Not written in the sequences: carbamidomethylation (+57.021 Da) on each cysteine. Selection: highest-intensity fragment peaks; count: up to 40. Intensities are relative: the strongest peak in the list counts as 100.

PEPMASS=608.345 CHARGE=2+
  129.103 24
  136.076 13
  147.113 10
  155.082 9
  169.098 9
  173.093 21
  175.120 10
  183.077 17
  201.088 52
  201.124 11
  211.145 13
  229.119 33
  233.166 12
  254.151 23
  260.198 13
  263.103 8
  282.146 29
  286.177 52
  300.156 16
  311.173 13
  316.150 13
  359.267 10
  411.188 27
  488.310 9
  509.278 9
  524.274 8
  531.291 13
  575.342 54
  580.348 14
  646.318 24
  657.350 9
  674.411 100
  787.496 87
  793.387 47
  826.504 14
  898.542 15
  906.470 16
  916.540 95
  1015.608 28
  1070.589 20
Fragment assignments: 147.11 y1, 260.20 y2, 359.27 y3, 488.31 y4, 575.34 y5, 674.41 y6, 787.50 y7, 916.54 y8, 1015.61 y9, 201.09 b2, 300.16 b3, 129.10 y1-H2O, 183.08 b2-H2O, 282.15 b3-H2O, 411.19 b4-H2O, 524.27 b5-H2O, 173.09 a2, 201.12 VE-CO internal, 229.12 VE internal, 316.15 VSE internal
Likeliest peptide: EAVEIVSEVLK
Match confidence: secure
Other candidates: nothing close
Mods: none | Molecular formula: C54H94N12O19 | Matched intensity: 66% | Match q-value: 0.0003 | Measured neutral mass: 1214.675 Da

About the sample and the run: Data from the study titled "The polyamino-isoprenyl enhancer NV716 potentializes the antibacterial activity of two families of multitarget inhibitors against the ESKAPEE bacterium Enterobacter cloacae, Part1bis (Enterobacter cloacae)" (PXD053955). Sample: Enterobacter cloacae. Experimental condition: strain: ATCC 23355; material: cell lysate; extract: streptavidin enrichment of click-labelled proteins. Proteolysis was carried out with trypsin. Data acquired on Q Exactive Plus. Peaks come from MaxQuant's processed lists, in which most multiply charged fragments are given as 1+.